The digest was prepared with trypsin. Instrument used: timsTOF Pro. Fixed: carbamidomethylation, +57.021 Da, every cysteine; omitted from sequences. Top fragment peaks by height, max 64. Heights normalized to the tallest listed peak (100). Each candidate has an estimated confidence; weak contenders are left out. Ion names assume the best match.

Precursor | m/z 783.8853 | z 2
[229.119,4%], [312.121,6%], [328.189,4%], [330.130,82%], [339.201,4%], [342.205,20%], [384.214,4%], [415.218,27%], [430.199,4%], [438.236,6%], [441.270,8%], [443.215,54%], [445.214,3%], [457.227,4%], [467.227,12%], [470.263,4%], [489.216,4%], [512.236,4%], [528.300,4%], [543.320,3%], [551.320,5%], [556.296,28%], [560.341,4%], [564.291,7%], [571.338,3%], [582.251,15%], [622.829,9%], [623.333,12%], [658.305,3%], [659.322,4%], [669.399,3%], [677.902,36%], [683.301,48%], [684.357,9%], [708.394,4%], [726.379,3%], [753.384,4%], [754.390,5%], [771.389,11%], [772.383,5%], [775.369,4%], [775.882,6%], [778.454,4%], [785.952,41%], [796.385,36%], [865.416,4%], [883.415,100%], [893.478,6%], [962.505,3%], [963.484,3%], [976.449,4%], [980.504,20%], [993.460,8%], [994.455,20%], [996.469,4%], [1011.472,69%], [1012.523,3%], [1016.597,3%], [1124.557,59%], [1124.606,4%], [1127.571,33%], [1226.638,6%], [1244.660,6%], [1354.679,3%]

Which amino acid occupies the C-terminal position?
Arginine, R.

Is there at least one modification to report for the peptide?
Nope.

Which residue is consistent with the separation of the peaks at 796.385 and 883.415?
The two peaks differ by 87.030; this matches serine (S), residue mass 87.032.

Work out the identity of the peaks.
y7 883.42; b3 330.13; y8 1011.47; y9 1124.56; b4 443.22; y5 683.30; y6 796.39; b5 556.30; a4 415.22; DIL internal 342.21; y8-NH3 994.46; y4 582.25; y3 467.23; b7 771.39; b6 684.36; VDIL internal 441.27; y8-H2O 993.46; b3-H2O 312.12; precursor-NH3++ 775.37; VDI internal 328.19; y7-H2O 865.42; a5 528.30; DI internal 229.12; b7-H2O 753.38; DILQ internal 470.26; y12++ 726.38

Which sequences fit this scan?
DVDILQSLTDYER
Probability correct: 0.99

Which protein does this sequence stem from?
Cyclic nucleotide-binding domain-containing protein (EDS130_LOCUS7042, A0A813VU27, Adineta ricciae), residues 311 to 323; number of other genes with the same peptide: 4.

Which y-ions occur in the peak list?
y3, y4, y5, y6, y7, y8, y9 and y12.